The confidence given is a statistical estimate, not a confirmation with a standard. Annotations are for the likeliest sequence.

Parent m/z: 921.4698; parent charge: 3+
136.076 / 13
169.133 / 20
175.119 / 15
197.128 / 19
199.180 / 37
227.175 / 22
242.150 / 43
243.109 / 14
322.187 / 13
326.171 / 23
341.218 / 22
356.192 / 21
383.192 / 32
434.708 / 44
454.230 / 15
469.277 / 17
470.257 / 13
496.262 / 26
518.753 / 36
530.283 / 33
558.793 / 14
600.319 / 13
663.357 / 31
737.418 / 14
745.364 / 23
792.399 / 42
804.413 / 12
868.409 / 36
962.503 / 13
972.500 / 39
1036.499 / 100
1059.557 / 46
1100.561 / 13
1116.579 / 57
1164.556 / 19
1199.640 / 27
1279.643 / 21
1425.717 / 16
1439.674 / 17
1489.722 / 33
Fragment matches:
| m/z | ion |
|---|---|
| 175.119 | y_1 |
| 496.262 | y_4 |
| 868.409 | y_7 |
| 434.708 | y_7^2+ |
| 1036.499 | y_9 |
| 518.753 | y_9^2+ |
| 1164.556 | y_11 |
| 1489.722 | y_14 |
| 745.364 | y_14^2+ |
| 227.175 | b_2 |
| 341.218 | b_4 |
| 469.277 | b_5 |
| 804.413 | y_7-CH4SO |
| 972.500 | y_9-CH4SO |
| 1100.561 | y_11-CH4SO |
| 1425.717 | y_14-CH4SO |
| 199.180 | a_2 |
| 169.133 | PV-CO internal |
| 197.128 | PV internal |
| 243.109 | GGQ internal |
| 326.171 | PVE internal |
| 356.192 | LGGQ internal |
| 383.192 | PVEG internal |
| 454.230 | PVEGA internal |
Likeliest peptide: ILGGQLMSVSSSLPVEGAPAPQM(ox)PHSR (90%)
Precursor mass error: -0.6 ppm
Intensity explained: 62%
Backbone bonds with an ion: 9 of 26
Protein match: 3'-5' exoribonuclease 1 (Eri1, Q7TMF2)
Species: Mus musculus
Residues whose order the peaks leave open: L6-L13, P14-E16, G17-A18, P19-A20, P21-M23, P24-S26
Probable second peptide in the scan: LQVEPAVDTSGVQC(cam)YGPGIEGQGVFR/3 at m/z 921.78, with b_2 242.150, y_2 322.187, b_4 470.257, y_6 663.357, b_7 737.418, y_7 792.399, y_9 962.503, y_10 1059.557, y_11 1116.579, y_12 1279.643, y_13 1439.674

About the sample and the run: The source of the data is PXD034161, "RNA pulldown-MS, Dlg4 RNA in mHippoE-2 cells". The sample analysed here came from Mus musculus. Recorded for this sample: strain: mHippoE-2; material: hippocampal cell line lysate; extract: RNA pulldown, streptavidin-agarose, biotin elution. Proteins were digested with trypsin. Instrument of acquisition: Q Exactive HF.